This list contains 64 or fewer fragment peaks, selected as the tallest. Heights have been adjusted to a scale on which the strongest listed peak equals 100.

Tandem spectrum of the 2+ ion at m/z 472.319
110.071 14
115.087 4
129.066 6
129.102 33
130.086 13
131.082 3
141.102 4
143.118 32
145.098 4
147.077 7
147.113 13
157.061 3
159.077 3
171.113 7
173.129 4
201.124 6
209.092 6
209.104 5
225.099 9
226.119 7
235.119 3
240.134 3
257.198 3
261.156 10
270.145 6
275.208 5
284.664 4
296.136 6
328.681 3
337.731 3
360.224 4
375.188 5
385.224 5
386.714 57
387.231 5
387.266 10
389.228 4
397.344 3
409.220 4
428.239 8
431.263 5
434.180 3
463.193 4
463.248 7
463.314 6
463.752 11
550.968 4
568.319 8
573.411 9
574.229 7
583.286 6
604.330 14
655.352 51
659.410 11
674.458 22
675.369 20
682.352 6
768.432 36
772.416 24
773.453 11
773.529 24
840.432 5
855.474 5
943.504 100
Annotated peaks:
- y1 +K, 147.113
- y2 +K, 275.208
- y5 +GIK, 573.411
- y6 +T, 674.458
- y6 2+, 337.731
- y7 +V, 773.529
- y7 2+, 387.266
- b2 +AV, 171.113
- y1-H2O, 129.102
- y1-NH3, 130.086
- y2-H2O, 257.198
- a2, 143.118
- precursor-H2O 2+, 463.314
Candidates:
  AVVTGIKKK (prob. 99%)
Mods: none
Elemental formula: C43H82N12O11
Calculated mass: 942.6226 Da
Intensity explained: 24%
Bond coverage: 5 of 8
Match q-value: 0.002
Source protein: Transmembrane protein 267 (TMEM267, Q0VDI3)
Taxon: Homo sapiens
Precursor neutral mass: 942.623 Da

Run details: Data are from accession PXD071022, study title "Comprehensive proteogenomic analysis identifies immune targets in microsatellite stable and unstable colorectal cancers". The analysed material came from Homo sapiens. Sample conditions: material: primary tumor tissue (colon); clinical group: colorectal adenocarcinoma; extract: HLA class I peptides (W6/32 immunoprecipitation). These peptides were analyzed without prior protease digestion. The instrument in this experiment was Orbitrap Ascend.